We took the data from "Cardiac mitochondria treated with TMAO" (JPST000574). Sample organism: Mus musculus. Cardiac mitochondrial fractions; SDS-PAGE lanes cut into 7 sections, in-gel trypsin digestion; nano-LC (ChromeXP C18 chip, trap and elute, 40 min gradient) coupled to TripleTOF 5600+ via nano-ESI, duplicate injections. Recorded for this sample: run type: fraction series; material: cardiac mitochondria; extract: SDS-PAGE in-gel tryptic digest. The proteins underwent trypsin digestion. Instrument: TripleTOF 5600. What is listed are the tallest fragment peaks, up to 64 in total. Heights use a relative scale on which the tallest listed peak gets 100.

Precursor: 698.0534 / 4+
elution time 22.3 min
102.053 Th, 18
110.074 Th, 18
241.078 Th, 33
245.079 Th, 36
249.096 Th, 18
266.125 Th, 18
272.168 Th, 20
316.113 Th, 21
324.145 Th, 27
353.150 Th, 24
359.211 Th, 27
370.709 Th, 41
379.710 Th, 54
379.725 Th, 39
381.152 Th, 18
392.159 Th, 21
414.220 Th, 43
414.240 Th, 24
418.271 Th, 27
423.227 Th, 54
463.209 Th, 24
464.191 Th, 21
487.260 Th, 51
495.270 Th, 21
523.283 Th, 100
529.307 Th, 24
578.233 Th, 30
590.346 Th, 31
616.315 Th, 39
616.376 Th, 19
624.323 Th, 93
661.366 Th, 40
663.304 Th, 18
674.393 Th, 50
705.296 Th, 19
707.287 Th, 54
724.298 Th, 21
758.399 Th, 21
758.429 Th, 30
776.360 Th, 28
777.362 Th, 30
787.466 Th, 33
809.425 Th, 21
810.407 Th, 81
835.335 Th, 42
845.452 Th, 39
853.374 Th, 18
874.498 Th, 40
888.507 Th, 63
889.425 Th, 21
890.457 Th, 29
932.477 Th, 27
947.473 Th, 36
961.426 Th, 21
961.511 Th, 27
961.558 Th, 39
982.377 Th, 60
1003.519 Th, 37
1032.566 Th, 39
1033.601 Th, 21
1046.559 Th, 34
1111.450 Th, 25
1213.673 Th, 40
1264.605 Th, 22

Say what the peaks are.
{"102.053": "E immonium", "110.074": "H immonium", "272.168": "y2", "316.113": "int. DEA", "353.150": "b3", "359.211": "y3", "463.209": "b4-H2O", "464.191": "b4-NH3", "487.260": "y4", "578.233": "b5-NH3", "624.323": "y5", "707.287": "b6-NH3", "724.298": "b6", "810.407": "y6", "835.335": "b7-H2O", "853.374": "b7", "947.473": "y7", "982.377": "b8", "1111.450": "b9", "1264.605": "y10"}

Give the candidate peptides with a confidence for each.
QSHQNEEEEDEAVSTEHWHQSPR
ID confidence: 99%

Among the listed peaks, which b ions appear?
b3, b6, b7, b8 and b9.

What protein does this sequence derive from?
Histidine-rich calcium-binding protein (Hrc, Q9WVE4), residues 389 to 411.

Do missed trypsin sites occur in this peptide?
Missed cleavages: none.

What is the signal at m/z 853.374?
m/z 853.374 represents b7, namely the first 7 residues (QSHQNEE), charge 1+.